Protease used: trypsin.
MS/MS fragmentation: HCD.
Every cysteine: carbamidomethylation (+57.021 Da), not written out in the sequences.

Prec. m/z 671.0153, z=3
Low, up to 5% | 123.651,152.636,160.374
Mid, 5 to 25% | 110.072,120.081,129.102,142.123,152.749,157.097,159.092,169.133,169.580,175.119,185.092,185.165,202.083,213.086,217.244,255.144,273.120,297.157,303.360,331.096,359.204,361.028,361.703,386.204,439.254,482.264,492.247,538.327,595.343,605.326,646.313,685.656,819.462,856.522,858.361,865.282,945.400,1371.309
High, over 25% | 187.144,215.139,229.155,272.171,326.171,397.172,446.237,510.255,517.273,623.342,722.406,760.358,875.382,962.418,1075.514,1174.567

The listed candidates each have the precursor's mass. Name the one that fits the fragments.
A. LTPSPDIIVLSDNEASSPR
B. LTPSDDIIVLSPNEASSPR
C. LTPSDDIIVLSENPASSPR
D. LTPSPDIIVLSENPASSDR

LTPSPDIIVLSDNEASSPR, candidate A. In terms of matched b and y ions, the counts are 11 for A, 8 for B, 6 for C and 6 for D.

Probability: 0.99
Matched peaks: {"175.119": "y1 +R", "272.171": "y2 +P", "359.204": "y3 +S", "446.237": "y4 +S", "517.273": "y5 +A", "646.313": "y6 +E", "760.358": "y7 +N", "875.382": "y8 +D", "962.418": "y9 +S", "1174.567": "y11 +VL", "215.139": "b2 +LT", "255.144": "y2-NH3", "858.361": "y8-NH3", "945.400": "y9-NH3", "819.462": "b8-H2O", "187.144": "a2", "157.097": "int. PS-CO", "185.092": "int. PS", "213.086": "int. PD", "326.171": "int. PDI", "397.172": "int. PSPD", "439.254": "int. PDII", "510.255": "int. PSPDI", "538.327": "int. PDIIV", "623.342": "int. PSPDII"}